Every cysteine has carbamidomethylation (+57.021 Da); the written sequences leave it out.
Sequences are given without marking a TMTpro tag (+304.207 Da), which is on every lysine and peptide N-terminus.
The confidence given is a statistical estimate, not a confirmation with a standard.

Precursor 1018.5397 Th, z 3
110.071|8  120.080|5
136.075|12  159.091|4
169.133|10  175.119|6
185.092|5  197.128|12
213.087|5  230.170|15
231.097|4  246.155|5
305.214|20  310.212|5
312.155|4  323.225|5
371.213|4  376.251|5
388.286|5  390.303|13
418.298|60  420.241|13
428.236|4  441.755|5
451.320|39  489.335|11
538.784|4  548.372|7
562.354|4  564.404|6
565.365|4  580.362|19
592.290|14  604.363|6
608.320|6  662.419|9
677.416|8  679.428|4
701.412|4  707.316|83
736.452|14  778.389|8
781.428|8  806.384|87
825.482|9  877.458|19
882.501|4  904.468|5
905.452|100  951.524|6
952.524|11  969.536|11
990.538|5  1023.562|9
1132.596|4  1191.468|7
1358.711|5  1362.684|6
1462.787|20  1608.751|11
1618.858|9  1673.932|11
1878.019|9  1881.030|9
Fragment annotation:
imm. F 120.08
imm. Y 136.08
tag ion 305.21
int. PVI 310.21
int. DPV 312.16
a1 390.30
b1 418.30
y1 451.32
y2-H2O 562.35
y2 580.36
b3 662.42
y3 679.43
y4 736.45
b4 825.48
b5 882.50
b6-H2O 951.52
y6 952.52
b6 969.54
y7 1023.56
b7 1132.60
b9 1362.68
b11 1608.75
Sequences that fit:
#1 IPFYGSYTEMDPVIIASEGVEK | 99%
Mods: only the fixed ones
Calculated monoisotopic mass: 3052.5964 Da
Cleavages seen: 14 of 21
Precursor neutral mass: 3052.597 Da
Order taken from the database: P2-F3, T8-E9, M10-D11, P12-I15, S17-E18

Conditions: Material from Mus musculus was analysed. The sample: material: chondrocytes; extract: total protein (unenriched); fraction: 07. The enzyme used for digestion was trypsin. Instrument used: Orbitrap Fusion Lumos.